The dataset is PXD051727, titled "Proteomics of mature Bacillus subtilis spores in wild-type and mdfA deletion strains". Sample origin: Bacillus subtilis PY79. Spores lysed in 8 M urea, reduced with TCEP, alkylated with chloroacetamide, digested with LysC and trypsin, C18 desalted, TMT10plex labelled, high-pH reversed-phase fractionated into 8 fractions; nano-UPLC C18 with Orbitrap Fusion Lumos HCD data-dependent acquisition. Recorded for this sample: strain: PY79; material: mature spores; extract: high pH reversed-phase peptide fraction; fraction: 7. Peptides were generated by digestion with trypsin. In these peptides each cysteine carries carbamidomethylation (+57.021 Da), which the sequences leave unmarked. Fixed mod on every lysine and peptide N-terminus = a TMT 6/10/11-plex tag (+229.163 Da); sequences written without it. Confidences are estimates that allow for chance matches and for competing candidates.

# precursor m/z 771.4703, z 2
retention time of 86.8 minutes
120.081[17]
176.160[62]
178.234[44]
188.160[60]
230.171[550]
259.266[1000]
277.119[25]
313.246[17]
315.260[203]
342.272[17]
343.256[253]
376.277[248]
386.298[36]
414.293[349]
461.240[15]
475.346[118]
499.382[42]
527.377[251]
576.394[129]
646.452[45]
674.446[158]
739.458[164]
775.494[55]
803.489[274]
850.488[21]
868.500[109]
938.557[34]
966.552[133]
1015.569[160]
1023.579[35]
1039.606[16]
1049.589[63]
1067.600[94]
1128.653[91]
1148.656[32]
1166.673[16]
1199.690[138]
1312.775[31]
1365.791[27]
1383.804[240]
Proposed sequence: IALFEYTVK (secure)
Mods: only the fixed ones
Elemental formula: C69[13C]8H122N12[15N]2O18
Calculated monoisotopic mass: 1540.9271 Da
Error: -0.7 ppm
Intensity explained: 71%
Cleavages seen: 8 of 8
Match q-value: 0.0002
Protein: 4-hydroxy-tetrahydrodipicolinate synthase (dapA, Q04796)
Residues: 58-66
Observed mass: 1540.926 Da
Residues the ladder does not order: none
Fragment annotation:
120.081[17] <immonium F>
176.160[62] <?>
178.234[44] <?>
188.160[60] <?>
230.171[550] <tag ion>
259.266[1000] <?>
277.119[25] <int. FE>
313.246[17] <?>
315.260[203] <a1+>
342.272[17] <?>
343.256[253] <b1+>
376.277[248] <y1+>
386.298[36] <a2+>
414.293[349] <b2+>
461.240[15] <int. ALFE>
475.346[118] <y2+>
499.382[42] <a3+>
527.377[251] <b3+>
576.394[129] <y3+>
646.452[45] <a4+>
674.446[158] <b4+>
739.458[164] <y4+>
775.494[55] <a5+>
803.489[274] <b5+>
850.488[21] <y5-H2O+>
868.500[109] <y5+>
938.557[34] <a6+>
966.552[133] <b6+>
1015.569[160] <y6+>
1023.579[35] <?>
1039.606[16] <a7+>
1049.589[63] <b7-H2O+>
1067.600[94] <b7+>
1128.653[91] <y7+>
1148.656[32] <b8-H2O+>
1166.673[16] <b8+>
1199.690[138] <y8+>
1312.775[31] <?>
1365.791[27] <?>
1383.804[240] <?>